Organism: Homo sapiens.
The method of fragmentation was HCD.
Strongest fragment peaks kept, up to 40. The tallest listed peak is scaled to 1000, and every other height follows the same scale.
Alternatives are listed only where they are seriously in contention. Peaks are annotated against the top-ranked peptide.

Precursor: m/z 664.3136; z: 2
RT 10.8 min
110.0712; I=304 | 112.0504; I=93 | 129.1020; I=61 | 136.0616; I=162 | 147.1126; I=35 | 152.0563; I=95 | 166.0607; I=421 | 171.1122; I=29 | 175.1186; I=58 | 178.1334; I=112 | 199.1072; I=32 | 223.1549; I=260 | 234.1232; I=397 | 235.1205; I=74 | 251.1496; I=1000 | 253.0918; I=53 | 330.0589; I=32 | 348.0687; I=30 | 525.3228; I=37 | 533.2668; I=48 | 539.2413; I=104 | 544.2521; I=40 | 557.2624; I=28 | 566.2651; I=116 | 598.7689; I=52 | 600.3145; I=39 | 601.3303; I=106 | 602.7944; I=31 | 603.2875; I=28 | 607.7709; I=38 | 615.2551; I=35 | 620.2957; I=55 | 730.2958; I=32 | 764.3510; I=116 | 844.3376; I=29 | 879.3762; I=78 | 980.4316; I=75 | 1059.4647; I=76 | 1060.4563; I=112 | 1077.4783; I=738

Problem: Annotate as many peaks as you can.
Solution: 147.1126: y1 +K, 533.2668: y5, 620.2957: y6 +S, 764.3510: y8 +GS, 879.3762: y9 +D, 1077.4783: y11 +PT, 539.2413: y11^2, 607.7709: y12^2 +H, 251.1496: b2 +LH, 980.4316: b10, 129.1020: y1-H2O, 1059.4647: y11-H2O, 1060.4563: y11-NH3, 598.7689: y12-H2O^2, 603.2875: b6-H2O, 223.1549: a2, 171.1122: internal-PT-CO, 199.1072: internal-PT, 235.1205: internal-HP, 110.0712: imm(H)

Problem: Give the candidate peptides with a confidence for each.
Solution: LHPTDGSSGQNSK [very high]